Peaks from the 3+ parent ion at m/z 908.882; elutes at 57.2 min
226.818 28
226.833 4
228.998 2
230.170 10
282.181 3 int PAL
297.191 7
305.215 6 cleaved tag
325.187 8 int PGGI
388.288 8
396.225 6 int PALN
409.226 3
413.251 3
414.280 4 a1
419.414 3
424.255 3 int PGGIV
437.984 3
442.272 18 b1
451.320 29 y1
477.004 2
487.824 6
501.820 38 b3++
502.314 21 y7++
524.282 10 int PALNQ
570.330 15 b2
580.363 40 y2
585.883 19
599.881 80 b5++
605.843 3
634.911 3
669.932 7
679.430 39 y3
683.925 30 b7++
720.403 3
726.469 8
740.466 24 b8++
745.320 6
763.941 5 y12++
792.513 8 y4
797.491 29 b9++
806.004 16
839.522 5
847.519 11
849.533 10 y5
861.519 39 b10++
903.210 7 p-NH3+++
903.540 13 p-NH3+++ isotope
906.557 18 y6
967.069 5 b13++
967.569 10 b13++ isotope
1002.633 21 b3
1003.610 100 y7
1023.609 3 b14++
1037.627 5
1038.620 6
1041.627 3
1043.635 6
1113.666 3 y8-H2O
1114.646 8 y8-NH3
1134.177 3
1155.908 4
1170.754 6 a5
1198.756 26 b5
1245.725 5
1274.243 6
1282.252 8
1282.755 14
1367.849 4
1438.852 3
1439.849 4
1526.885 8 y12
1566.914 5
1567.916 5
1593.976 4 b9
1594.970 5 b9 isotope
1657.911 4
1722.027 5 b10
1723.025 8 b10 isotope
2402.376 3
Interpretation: (tmtpro)-HQK(tmtpro)PVPALNQPGGIVEK(tmtpro), firm, 99%
Modified residues: a TMTpro tag on the N-terminus, a TMTpro tag on K3 and a TMTpro tag on K17
Calculated monoisotopic mass: 2723.6268 Da
Share of listed intensity explained: 74%
Bonds covered: 14 of 16
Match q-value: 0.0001
Measured neutral mass: 2723.624 Da
Residues the ladder does not order: P4-V5, P6-A7

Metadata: Digestion protease: trypsin. Measured on Orbitrap Fusion Lumos.